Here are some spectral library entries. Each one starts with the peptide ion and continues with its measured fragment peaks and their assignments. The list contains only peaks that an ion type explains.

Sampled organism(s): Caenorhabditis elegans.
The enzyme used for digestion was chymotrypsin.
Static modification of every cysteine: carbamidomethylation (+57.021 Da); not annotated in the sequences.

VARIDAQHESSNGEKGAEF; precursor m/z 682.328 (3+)
754.422:999 (b7)
891.481:383 (b8)
1020.524:374 (b9)
555.326:275 (b5)
1494.697:246 (b14)
726.427:224 (a7)
863.485:215 (a8)
277.118:199 (y2-H2O)
1025.453:167 (y10)
626.363:147 (b6)
166.086:107 (y1)
1476.688:88 (b14-H2O)
551.284:85 (y5)
267.109:76 (int. HE)
1154.500:72 (y11)
831.903:67 (b16-NH3^2)
1347.652:67 (b13-H2O)
992.533:58 (a9)
803.387:55 (b15-NH3^2)
654.819:53 (b12^2)
597.795:50 (b11^2)
186.124:48 (int. KG)
1679.803:47 (b16)
386.203:47 (int. EKGA)
645.815:47 (b12-H2O^2)
327.214:46 (b3)
Chance of being right: 0.99

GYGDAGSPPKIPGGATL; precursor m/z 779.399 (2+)
950.568:999 (y10)
515.283:766 (y6)
323.208:641 (int. PPK)
193.097:424 (a2)
436.293:340 (int. PPKI)
233.150:233 (y2)
136.076:231 (Y immonium)
283.141:220 (int. PGGA)
221.092:204 (b2)
1043.518:166 (b11)
590.222:156 (b7-H2O)
497.273:139 (y6-H2O)
853.515:128 (y9)
226.155:116 (int. PK)
932.558:110 (y10-H2O)
278.114:109 (b3)
384.189:107 (int. PGGAT)
212.103:107 (int. PGG)
1025.505:105 (b11-H2O)
336.120:103 (int. YGD)
628.368:88 (y7)
393.141:87 (b4)
1094.620:83 (y12)
215.140:60 (y2-H2O)
301.115:58 (int. GDAG)
1015.521:55 (a11)
608.231:53 (b7)
244.093:52 (int. GDA)
756.464:50 (y8)
1037.597:49 (y11)
410.241:47 (int. SPPK)
1165.660:42 (y13)
1325.653:39 (b15)
339.240:38 (int. PKI)
375.131:36 (b4-H2O)
Chance of being right: 0.99

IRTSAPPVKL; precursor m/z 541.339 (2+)
794.488:999 (a8)
529.310:649 (b5)
822.484:623 (b8)
626.362:490 (b6)
260.197:305 (y2)
968.590:119 (y9)
723.416:94 (b7)
501.315:91 (a5)
243.171:84 (y2-NH3)
553.372:58 (y5)
422.277:46 (int. PPVK)
253.166:34 (b2-NH3)
598.368:28 (a6)
304.680:28 (b6-H2O^2)
458.273:25 (b4)
294.181:24 (int. PPV)
325.224:24 (int. PVK)
456.318:21 (y4)
265.159:14 (b5^2)
950.577:14 (b9)
270.193:12 (b2)
242.186:11 (y2-H2O)
Chance of being right: 0.99

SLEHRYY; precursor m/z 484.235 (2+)
173.129:999 (a2)
638.305:712 (y4)
767.347:527 (y5)
136.076:223 (Y immonium)
749.337:201 (y5-H2O)
501.246:167 (y3)
201.124:160 (b2)
586.274:82 (int. EHRY)
623.323:72 (b5)
423.209:71 (int. EHR)
294.168:69 (int. HR)
880.432:61 (y6)
267.109:60 (int. EH)
110.071:59 (H immonium)
249.099:54 (int. EH-H2O)
405.200:50 (int. EHR-H2O)
102.055:44 (E immonium)
621.278:43 (y4-NH3)
182.081:43 (y1)
345.145:21 (y2)
112.088:17 (R-NH3 immonium)
Chance of being right: 0.99